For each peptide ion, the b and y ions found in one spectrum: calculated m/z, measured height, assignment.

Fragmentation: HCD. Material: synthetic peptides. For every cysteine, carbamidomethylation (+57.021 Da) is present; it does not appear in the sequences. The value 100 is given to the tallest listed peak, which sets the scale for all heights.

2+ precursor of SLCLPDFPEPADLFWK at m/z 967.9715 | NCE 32
```text
1574.789=6 "y13"
1461.705=76 "y12"
1364.652=7 "y11"
1249.625=25 "y10"
1102.557=66 "y9"
1005.504=5 "y8"
876.461=71 "y7"
779.409=3 "y6"
731.356=9 "y12^2"
708.372=7 "y5"
625.316=4 "y10^2"
593.345=13 "y4"
551.782=2 "y9^2"
480.261=12 "y3"
474.238=6 "b4"
361.154=100 "b3"
333.192=11 "y2"
201.123=26 "b2"
147.113=7 "y1"
```

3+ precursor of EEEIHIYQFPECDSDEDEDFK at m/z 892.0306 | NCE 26
```text
1485.532=14 "y12"
1388.479=3 "y11"
1259.437=15 "y10"
1189.552=40 "b9"
1099.406=17 "y9"
1042.484=31 "b8"
984.379=13 "y8"
914.425=10 "b7"
897.347=3 "y7"
816.804=18 "y13^2"
782.320=7 "y6"
751.362=13 "b6"
743.270=100 "y12^2"
653.278=6 "y5"
638.278=8 "b5"
630.222=9 "y10^2"
595.280=6 "b9^2"
538.251=2 "y4"
521.746=10 "b8^2"
294.181=9 "y2"
147.113=3 "y1"
```

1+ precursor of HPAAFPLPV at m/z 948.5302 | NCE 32
```text
831.451=9 "b8"
811.471=17 "y8"
734.398=35 "b7"
643.381=6 "y6"
621.314=16 "b6"
572.344=16 "y5"
524.262=87 "b5"
425.276=26 "y4"
377.193=37 "b4"
328.223=4 "y3"
306.156=16 "b3"
235.119=96 "b2"
215.139=100 "y2"
```

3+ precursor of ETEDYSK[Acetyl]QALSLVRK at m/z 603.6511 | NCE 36
```text
1171.716=14 "y10"
1084.684=15 "y9"
914.578=79 "y8"
789.928=5 "y13^2"
786.520=93 "y7"
725.407=17 "y12^2"
715.482=65 "y6"
667.893=21 "y11^2"
602.398=100 "y5"
586.362=41 "y10^2"
542.846=22 "y9^2"
515.366=23 "y4"
457.793=5 "y8^2"
402.282=17 "y3"
393.763=2 "y7^2"
358.245=2 "y6^2"
303.214=22 "y2"
301.703=7 "y5^2"
231.098=9 "b2"
147.113=7 "y1"
```

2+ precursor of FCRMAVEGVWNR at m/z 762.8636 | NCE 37
```text
1236.565=6 "b10"
1061.520=31 "y9"
1050.486=22 "b9"
951.418=28 "b8"
930.479=49 "y8"
894.396=17 "b7"
859.442=31 "y7"
765.353=15 "b6"
760.374=31 "y6"
666.285=11 "b5"
631.331=67 "y5"
609.314=6 "y10^2"
595.248=6 "b4"
574.310=5 "y4"
475.241=21 "y3"
464.207=33 "b3"
308.106=37 "b2"
289.162=14 "y2"
175.119=100 "y1"
```

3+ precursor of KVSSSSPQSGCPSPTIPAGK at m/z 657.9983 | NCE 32
```text
1289.579=3 "b13"
1171.578=4 "y12"
1105.494=19 "b11"
1084.546=3 "y11"
1027.524=3 "y10"
945.464=15 "b10"
888.442=5 "b9"
867.493=66 "y9"
801.410=22 "b8"
770.441=12 "y8"
698.848=2 "y14^2"
683.409=51 "y7"
673.352=3 "b7"
586.356=3 "y6"
576.299=26 "b6"
553.251=3 "b11^2"
514.266=4 "y10^2"
489.267=4 "b5"
485.308=6 "y5"
473.235=4 "b10^2"
444.725=6 "b9^2"
434.250=21 "y9^2"
402.235=2 "b4"
401.209=3 "b8^2"
385.724=2 "y8^2"
372.224=100 "y4"
342.208=26 "y7^2"
337.179=1 "b7^2"
315.203=3 "b3"
275.171=4 "y3"
228.171=2 "b2"
204.134=9 "y2"
147.113=2 "y1"
```

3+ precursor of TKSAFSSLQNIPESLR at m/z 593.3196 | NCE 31
```text
1177.621=1 "b11"
1064.537=11 "b10"
956.516=3 "y8"
950.494=5 "b9"
828.457=12 "y7"
822.436=5 "b8"
714.414=4 "y6"
709.352=5 "b7"
622.320=2 "b6"
601.330=100 "y5"
589.314=2 "b11^2"
535.287=3 "b5"
532.772=3 "b10^2"
504.278=5 "y4"
475.751=1 "b9^2"
388.219=1 "b4"
375.235=7 "y3"
301.169=14 "y5^2"
230.150=3 "b2"
175.119=3 "y1"
```

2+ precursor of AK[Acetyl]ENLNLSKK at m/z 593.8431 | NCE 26
```text
1115.642=1 "y9"
1040.573=2 "b9"
945.536=100 "y8"
912.479=3 "b8"
825.446=7 "b7"
816.494=33 "y7"
712.362=4 "b6"
702.451=10 "y6"
598.320=8 "b5"
589.367=17 "y5"
558.325=45 "y9^2"
485.235=4 "b4"
475.324=7 "y4"
473.272=3 "y8^2"
371.193=16 "b3"
362.240=17 "y3"
275.208=8 "y2"
242.150=67 "b2"
147.113=11 "y1"
```

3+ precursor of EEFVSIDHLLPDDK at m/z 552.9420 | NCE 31
```text
1152.589=8 "y10"
1065.557=2 "y9"
952.473=13 "y8"
837.446=9 "y7"
764.388=3 "y13^2"
700.388=25 "y6"
699.867=22 "y12^2"
626.333=43 "y11^2"
587.304=22 "y5"
576.798=100 "y10^2"
533.282=10 "y9^2"
476.740=20 "y8^2"
474.219=58 "y4"
419.227=11 "y7^2"
406.161=3 "b3"
377.167=4 "y3"
262.140=61 "y2"
259.092=14 "b2"
147.113=18 "y1"
```